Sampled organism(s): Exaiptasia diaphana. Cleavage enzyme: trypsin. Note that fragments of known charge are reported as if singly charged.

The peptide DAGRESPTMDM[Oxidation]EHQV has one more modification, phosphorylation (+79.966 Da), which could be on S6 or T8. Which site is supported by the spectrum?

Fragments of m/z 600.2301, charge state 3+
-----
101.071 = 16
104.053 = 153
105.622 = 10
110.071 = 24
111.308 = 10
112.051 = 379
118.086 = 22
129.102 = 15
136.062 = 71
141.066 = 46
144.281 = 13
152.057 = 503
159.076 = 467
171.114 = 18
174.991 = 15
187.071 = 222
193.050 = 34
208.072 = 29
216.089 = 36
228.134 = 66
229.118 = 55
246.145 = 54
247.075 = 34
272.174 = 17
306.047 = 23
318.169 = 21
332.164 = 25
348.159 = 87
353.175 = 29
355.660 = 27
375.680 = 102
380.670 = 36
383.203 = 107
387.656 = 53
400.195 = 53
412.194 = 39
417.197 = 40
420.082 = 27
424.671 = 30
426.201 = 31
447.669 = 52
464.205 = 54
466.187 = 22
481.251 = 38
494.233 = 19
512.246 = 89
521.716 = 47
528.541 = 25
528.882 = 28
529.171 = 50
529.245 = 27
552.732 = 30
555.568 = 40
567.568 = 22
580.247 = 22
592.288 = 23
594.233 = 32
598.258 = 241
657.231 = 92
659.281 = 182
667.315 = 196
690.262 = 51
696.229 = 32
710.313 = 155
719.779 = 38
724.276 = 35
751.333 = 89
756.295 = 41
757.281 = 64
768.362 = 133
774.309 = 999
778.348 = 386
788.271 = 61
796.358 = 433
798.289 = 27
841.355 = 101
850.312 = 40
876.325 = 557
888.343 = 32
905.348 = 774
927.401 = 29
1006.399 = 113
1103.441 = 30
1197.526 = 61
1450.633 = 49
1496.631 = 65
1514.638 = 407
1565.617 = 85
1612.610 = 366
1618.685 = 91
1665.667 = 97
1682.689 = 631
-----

Compatible with b6 at 696.229, y8 at 1006.399 and y9 at 1103.441: S6. Not compatible: T8. The peptide is DAGRES[Phospho]PTMDM[Oxidation]EHQV; the site is S6.

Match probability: 0.99
Annotation:
y1	118.086
y2	246.145
y3	383.203
y4	512.246
y5	659.281
y6	774.309
y6^2	387.656
y7	905.348
y8	1006.399
y9	1103.441
y13	1612.610
b2	187.071
b4	400.195
b6	696.229
b8^2	447.669
y2-H2O	228.134
y2-NH3	229.118
y4-H2O	494.233
y6-CH4SO	710.313
y6-H2O	756.295
y6-NH3	757.281
y6-CH4SO^2	355.660
y7-CH4SO	841.355
y13-H3PO4	1514.638
y13-NH3^2	798.289
b6-H3PO4	598.258
b7-H3PO4^2	348.159
b8-H3PO4	796.358
b8-H2O	876.325
b9-H3PO4	927.401
b9-H3PO4^2	464.205
b10-H3PO4^2	521.716
a2	159.076
precursor-H3PO4^3	567.568
int MD	247.075
int DM[Oxidation]EH	529.171
imm Q	101.071
imm M	104.053
imm H	110.071